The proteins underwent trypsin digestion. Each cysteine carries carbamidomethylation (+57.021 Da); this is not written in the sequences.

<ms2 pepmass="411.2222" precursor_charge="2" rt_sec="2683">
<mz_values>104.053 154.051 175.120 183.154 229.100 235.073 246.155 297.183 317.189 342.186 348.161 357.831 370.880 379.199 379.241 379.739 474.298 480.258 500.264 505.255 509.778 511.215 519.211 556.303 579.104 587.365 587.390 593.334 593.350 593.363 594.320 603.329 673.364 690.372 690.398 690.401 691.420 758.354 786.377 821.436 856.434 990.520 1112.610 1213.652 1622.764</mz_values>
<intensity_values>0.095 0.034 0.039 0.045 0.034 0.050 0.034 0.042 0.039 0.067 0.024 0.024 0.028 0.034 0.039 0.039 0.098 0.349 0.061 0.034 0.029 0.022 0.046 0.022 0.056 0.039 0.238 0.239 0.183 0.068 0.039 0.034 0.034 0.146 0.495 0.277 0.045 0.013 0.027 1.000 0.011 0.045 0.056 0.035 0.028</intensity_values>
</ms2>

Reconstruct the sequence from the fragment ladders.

Precursor at m/z 411.2222 and 2+, hence neutral mass 820.430 Da.

y series from the C-terminal end, starting value H2O + H+ (19.018):
y1 175.120: +156.102 = R
y2 246.155: +71.035 = A
y3 317.189: +71.034 = A
y4 480.258: +163.069 = Y
y5 593.334: +113.076 = L/I
y6 690.398: +97.064 = P
Intact peptide (MH+) less the final y ion: 131.04 = M

b series (read from the N-terminus; start 1.007, a proton):
b2 229.100: +228.093 = a gap that may be D + L/I, or E + V, or M + P, or N + N (this step gives no order)
b3 342.186: +113.086 = L/I
b4 505.255: +163.069 = Y
What remains between the final b ion and the whole peptide (MH+, less water)? 298.17 = an unassigned stretch

Match = MPLYAAR, mass (calc.) = 820.427 Da. Note that the steps do not separate L from I.

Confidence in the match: 0.99
Assignments:
- immonium M, 104.053
- y1, 175.120
- b2, 229.100
- y2, 246.155
- y3, 317.189
- b3, 342.186
- y4, 480.258
- b4, 505.255
- y5, 593.334
- y6-NH3, 673.364
- y6, 690.398
- precursor, 821.436